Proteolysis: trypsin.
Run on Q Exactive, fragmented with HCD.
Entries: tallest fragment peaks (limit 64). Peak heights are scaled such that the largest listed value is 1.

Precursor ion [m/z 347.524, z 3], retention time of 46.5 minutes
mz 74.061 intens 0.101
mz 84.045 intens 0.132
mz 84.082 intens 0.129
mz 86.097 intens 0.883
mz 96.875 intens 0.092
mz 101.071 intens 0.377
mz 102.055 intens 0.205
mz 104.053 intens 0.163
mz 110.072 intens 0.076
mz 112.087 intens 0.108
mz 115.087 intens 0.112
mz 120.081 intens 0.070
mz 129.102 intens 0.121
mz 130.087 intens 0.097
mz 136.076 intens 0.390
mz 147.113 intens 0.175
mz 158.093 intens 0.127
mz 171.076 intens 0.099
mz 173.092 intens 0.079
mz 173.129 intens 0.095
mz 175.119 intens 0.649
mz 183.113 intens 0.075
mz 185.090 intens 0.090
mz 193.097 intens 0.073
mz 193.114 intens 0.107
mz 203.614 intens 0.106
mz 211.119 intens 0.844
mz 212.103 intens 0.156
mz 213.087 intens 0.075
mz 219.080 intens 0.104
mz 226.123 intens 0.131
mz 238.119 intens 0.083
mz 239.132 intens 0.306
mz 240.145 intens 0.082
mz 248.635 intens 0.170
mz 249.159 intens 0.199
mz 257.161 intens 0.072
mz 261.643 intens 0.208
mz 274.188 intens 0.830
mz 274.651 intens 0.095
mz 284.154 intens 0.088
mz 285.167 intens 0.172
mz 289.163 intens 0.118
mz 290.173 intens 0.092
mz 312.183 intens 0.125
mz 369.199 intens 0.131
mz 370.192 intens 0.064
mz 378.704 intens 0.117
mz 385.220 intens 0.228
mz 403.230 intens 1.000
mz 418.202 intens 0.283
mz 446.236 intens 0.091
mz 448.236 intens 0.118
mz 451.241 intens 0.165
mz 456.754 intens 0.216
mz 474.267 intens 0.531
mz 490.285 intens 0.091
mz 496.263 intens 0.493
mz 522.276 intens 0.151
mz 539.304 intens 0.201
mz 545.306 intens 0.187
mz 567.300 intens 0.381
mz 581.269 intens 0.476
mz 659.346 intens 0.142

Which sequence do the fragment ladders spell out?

Taking the precursor at m/z 347.524 with its charge of 3+, we get a neutral mass of 1039.550 Da.

Start at 19.018 (water plus a proton) and follow the y series from the C-terminus:
y1 175.119: +156.101 = R
y2 274.188: +99.069 = V
y3 403.230: +129.042 = E
y4 474.267: +71.037 = A
y5 545.306: +71.039 = A
y6 659.346: +114.040 = N
Taking the last y ion from MH+ leaves 381.21 = a gap that this step does not resolve

Starting from a proton (1.007), the b series reads from the N-terminus:
b2 285.167: +284.160 = a gap that could be Q + R
b4 496.263: +211.096 = a gap that could be N + P
b5 567.300: +71.037 = A

From b 285.167, y 659.346 and the neutral mass: 97.05 = P

Putting the steps together: [gap 284.160]PNAAEVR. This is not a full sequence.

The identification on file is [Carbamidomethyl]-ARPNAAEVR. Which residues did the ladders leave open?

[Carbamidomethyl]-AR accounts for the 284.160 gap (calc. 284.160).
Calculated mass 1039.552 Da; observed 1039.550 Da.

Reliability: highly likely, 90%
Fragment matches: 84.045 immonium E-H2O, 101.071 a1, 102.055 immonium E, 112.087 immonium R-NH3, 158.093 y1-NH3, 175.119 y1, 193.114 y3-H2O(2+), 212.103 int. PN, 248.635 b4(2+), 257.161 y2-NH3, 274.188 y2, 284.154 b5(2+), 285.167 b2, 370.192 y7-NH3(2+), 378.704 y7(2+), 385.220 y3-H2O, 403.230 y3, 448.236 y8-NH3(2+), 456.754 y8(2+), 474.267 y4, 496.263 b4, 539.304 a5, 545.306 y5, 567.300 b5, 659.346 y6